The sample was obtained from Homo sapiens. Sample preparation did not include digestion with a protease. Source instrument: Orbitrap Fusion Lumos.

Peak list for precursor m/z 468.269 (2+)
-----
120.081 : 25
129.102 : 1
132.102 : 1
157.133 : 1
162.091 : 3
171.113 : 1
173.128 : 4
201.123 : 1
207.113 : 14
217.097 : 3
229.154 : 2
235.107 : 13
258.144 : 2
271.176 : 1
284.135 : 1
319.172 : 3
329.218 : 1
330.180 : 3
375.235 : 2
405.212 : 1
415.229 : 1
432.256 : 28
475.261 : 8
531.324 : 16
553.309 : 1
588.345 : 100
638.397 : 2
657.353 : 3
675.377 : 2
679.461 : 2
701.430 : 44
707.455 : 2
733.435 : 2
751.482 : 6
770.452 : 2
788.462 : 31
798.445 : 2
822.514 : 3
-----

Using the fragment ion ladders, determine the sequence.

The precursor is at m/z 468.269, its charge is 2+, and its neutral mass is 934.523 Da.

Series: y; read from: C-terminus; start: water plus a proton (19.018):
y1 132.102: +113.084 = L/I
y3 375.235: +243.133 = a gap that could be D + K, or R + S
y4 432.256: +57.021 = G
y5 531.324: +99.068 = V
y6 588.345: +57.021 = G
y7 701.430: +113.085 = L/I
y8 788.462: +87.032 = S
How far from the last y ion to MH+? 147.07 = F

b series, N-terminal residue first, counted from a proton (1.007):
b2 235.107: +234.100 = a gap that could be A + Y, or F + S, or H + P
b4 405.212: +170.105 = a gap that could be A + V, or G + L/I

Putting the steps together: FSLGVG(243.133 Da)L. This is not a full sequence. L = Leu or Ile.

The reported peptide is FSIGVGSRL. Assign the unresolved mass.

243.133 = SR (calculated 243.133)
Peptide mass: 934.524 Da (calculated).

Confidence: 99%
Peak annotations: 120.08 immonium F, 132.10 y1+, 171.11 internal IG, 173.13 internal SI-CO, 201.12 internal SI, 207.11 a2+, 217.10 b2-H2O+, 235.11 b2+, 258.14 internal SIG, 271.18 y2-NH3+, 330.18 b3-H2O+, 375.24 y3+, 405.21 b4+, 415.23 y4-NH3+, 432.26 y4+, 531.32 y5+, 588.35 y6+, 701.43 y7+, 770.45 y8-H2O+, 788.46 y8+